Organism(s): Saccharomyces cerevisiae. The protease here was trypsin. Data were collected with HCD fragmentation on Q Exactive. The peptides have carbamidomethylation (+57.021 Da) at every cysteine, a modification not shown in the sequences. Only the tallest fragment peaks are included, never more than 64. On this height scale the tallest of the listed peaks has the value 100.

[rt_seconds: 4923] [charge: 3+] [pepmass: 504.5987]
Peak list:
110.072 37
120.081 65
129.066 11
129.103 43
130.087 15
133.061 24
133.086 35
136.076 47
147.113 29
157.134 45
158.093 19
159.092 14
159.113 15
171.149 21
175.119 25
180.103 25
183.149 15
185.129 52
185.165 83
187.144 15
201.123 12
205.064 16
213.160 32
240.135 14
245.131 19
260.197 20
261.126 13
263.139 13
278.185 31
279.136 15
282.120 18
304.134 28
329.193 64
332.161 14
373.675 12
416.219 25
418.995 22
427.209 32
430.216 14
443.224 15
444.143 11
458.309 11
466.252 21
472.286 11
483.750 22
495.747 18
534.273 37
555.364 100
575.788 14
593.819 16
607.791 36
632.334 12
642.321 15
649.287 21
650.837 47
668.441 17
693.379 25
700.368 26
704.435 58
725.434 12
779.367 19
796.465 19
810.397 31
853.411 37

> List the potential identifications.
LALM(ox)TLCGGIHPGR - very high

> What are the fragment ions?
329.193 (y3), 185.129 (b2), 157.134 (a2), 534.273 (y10(2+)), 853.411 (y8), 110.072 (imm H), 607.791 (y11(2+)), 427.209 (y8(2+)), 175.119 (y1), 693.379 (y7), 483.750 (y9(2+)), 466.252 (y4), 158.093 (y1-NH3), 443.224 (y12(3+))